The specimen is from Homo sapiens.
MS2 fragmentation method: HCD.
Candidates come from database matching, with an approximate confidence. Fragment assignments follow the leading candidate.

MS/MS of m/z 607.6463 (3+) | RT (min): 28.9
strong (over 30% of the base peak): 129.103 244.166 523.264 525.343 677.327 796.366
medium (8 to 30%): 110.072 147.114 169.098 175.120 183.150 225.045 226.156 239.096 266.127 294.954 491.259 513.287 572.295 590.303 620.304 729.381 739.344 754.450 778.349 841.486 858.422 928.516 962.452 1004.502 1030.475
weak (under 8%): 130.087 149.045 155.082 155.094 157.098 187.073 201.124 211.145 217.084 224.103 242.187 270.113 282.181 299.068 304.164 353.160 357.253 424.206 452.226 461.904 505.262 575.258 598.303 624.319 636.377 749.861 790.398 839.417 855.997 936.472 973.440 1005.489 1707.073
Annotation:
| m/z | ion |
|---|---|
| 147.114 | y_1 +K |
| 244.166 | y_2 +P |
| 357.253 | y_3 +L |
| 525.343 | y_5 +PA |
| 754.450 | y_7 +TQ |
| 841.486 | y_8 +S |
| 928.516 | y_9 +S |
| 513.287 | y_10++ +P |
| 266.127 | b_2 +HQ |
| 353.160 | b_3 +S |
| 452.226 | b_4 +V |
| 523.264 | b_5 +A |
| 624.319 | b_6 +T |
| 739.344 | b_7 +D |
| 796.366 | b_8 +G |
| 129.103 | y_1-H2O |
| 130.087 | y_1-NH3 |
| 226.156 | y_2-H2O |
| 636.377 | y_6-NH3 |
| 590.303 | y_12-H2O++ |
| 505.262 | b_5-H2O |
| 778.349 | b_8-H2O |
| 962.452 | b_10-H2O |
| 155.082 | GP internal |
| 169.098 | PA internal |
| 183.150 | LP-CO internal |
| 211.145 | LP internal |
| 217.084 | TD internal |
| 270.113 | DGP internal |
| 282.181 | PAL internal |
| 110.072 | imm H |
Leading candidate: HQSVATDGPSSTQPALPK
Match confidence: high
Mods: none
Formula: C77H125N23O28
Calculated monoisotopic mass: 1819.9064 Da
Error: +5.8 ppm
Cleavages seen: 14 of 17
Organism: Homo sapiens
Precursor neutral mass: 1819.917 Da